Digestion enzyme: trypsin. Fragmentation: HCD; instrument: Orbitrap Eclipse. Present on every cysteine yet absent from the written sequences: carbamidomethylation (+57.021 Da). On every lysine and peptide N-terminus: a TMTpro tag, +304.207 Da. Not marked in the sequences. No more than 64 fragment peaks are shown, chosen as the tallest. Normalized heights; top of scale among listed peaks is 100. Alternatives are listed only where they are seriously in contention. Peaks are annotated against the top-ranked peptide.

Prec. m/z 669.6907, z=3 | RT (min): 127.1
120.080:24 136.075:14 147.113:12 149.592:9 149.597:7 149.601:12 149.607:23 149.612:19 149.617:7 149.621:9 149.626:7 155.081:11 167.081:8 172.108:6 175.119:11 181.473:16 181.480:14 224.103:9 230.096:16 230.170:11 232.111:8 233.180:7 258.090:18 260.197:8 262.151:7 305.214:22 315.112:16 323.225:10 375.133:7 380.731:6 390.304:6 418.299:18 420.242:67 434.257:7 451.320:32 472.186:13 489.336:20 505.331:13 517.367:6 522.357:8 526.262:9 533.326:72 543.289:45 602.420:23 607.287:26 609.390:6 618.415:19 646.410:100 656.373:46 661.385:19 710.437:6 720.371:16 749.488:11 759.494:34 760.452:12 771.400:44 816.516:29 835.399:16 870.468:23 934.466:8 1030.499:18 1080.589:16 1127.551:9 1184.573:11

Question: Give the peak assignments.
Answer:
- y1 +R, 175.119
- y2 +S, 262.151
- y5 +PM[+15.9949]T, 607.287
- y6 +L, 720.371
- y7 +D, 835.399
- y8 +V, 934.466
- b1 +D, 420.242
- b2 +L, 533.326
- b3 +L, 646.410
- b4 +L, 759.494
- b5 +G, 816.516
- y5-CH4SO, 543.289
- y6-CH4SO, 656.373
- y7-CH4SO, 771.400
- y8-CH4SO, 870.468
- y9-CH4SO, 1030.499
- y10-CH4SO, 1127.551
- y11-CH4SO, 1184.573
- a2, 505.331
- a3, 618.415
- GPC internal, 315.112
- CVD internal, 375.133
- PCVD internal, 472.186
- whole tag, 305.214

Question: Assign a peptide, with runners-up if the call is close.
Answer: DLLLGPCVDLPM[+15.9949]TSR
Estimated probability: 99%

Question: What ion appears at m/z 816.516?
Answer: It is b5 at m/z 816.516: the first 5 residues (DLLLG), charge 1+.

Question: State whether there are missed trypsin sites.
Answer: No missed sites.

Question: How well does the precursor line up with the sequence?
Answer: theoretical_mz=669.6907; error=+0.1 ppm.